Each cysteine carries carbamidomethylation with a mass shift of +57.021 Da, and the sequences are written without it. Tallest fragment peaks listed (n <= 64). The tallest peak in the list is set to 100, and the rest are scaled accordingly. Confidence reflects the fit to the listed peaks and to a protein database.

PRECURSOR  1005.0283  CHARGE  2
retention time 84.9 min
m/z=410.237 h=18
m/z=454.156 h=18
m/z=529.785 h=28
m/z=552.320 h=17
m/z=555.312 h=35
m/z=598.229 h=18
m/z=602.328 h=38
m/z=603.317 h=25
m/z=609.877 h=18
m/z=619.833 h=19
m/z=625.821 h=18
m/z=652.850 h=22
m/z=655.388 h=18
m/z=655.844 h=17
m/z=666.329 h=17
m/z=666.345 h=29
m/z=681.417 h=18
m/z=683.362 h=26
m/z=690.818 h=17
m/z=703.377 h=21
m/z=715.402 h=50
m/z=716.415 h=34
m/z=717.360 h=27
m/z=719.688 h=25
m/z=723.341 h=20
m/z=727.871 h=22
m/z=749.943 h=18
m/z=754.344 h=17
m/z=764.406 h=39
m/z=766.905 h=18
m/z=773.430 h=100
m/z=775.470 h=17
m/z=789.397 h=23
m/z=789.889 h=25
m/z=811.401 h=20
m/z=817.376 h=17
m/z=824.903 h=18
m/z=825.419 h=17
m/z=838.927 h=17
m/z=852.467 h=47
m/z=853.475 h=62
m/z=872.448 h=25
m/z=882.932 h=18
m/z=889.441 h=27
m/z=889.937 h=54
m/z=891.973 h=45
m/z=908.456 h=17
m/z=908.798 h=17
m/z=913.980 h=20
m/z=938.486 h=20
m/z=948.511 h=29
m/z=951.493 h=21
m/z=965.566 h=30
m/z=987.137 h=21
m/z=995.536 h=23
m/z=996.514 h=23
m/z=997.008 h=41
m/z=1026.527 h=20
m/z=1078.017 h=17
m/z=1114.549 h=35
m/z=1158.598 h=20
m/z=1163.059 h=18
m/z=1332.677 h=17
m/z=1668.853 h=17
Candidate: NLLSSWDEVIHIADQLR
Probability correct: 90%
Theoretical neutral mass: 2008.0378 Da; Mass error: +2.1 ppm; Backbone bonds with an ion: 5 of 16; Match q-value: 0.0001; Protein match: Tubulin-specific chaperone E (TBCE, Q15813); Protein positions: 163-179; Species: Homo sapiens; Observed mass: 2008.042 Da
Annotated peaks: 410.237 = b4-18; 602.328 = y5; 683.362 = b6-18; 715.402 = y6; 852.467 = y7; 882.932 = y15-17^2; 948.511 = y8-17; 965.566 = y8; 996.514 = precursor-17^2; 997.008 = precursor-17^2 13C; 1668.853 = y14

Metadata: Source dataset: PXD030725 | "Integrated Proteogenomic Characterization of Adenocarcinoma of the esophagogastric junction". Source species: Homo sapiens. The sample: material: esophagogastric junction tissue. The proteins underwent trypsin digestion. Acquisition was done on autoflex.